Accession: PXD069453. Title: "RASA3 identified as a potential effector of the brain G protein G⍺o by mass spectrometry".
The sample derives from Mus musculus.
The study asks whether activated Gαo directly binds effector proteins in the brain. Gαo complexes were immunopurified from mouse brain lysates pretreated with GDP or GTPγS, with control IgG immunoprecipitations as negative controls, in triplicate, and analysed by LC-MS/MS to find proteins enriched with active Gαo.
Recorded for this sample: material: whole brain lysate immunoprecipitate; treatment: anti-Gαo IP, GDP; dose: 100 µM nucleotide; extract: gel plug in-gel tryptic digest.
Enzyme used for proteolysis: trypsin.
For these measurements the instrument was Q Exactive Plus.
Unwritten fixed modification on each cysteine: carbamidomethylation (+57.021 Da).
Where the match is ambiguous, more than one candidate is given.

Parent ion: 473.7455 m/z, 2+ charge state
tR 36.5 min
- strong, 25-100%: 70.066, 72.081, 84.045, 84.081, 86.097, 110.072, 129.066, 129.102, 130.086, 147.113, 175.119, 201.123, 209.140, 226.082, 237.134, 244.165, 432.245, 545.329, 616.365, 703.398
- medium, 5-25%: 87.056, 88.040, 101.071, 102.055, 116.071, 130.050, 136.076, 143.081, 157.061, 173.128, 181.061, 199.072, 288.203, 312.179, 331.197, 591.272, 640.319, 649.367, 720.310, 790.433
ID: (ac)-NSSAITSPK (confidence 90%)
Precursor error: -0.3 ppm | Bond coverage: 8 of 8 | Organism: Mus musculus | Measured neutral mass: 945.476 Da | Order not fixed by the main ion series: none
Explained peaks: 147.113 [y1 +K], 244.165 [y2 +P], 331.197 [y3 +S], 432.245 [y4 +T], 545.329 [y5 +I], 616.365 [y6 +A], 703.398 [y7 +S], 790.433 [y8 +S], 157.061 [b1 +(ac)-N], 129.102 [y1-H2O], 130.086 [y1-NH3], 226.082 [b2-H2O], 129.066 [a1], 70.066 [immonium P], 84.081 [immonium K-NH3], 86.097 [immonium L/I], 87.056 [immonium N]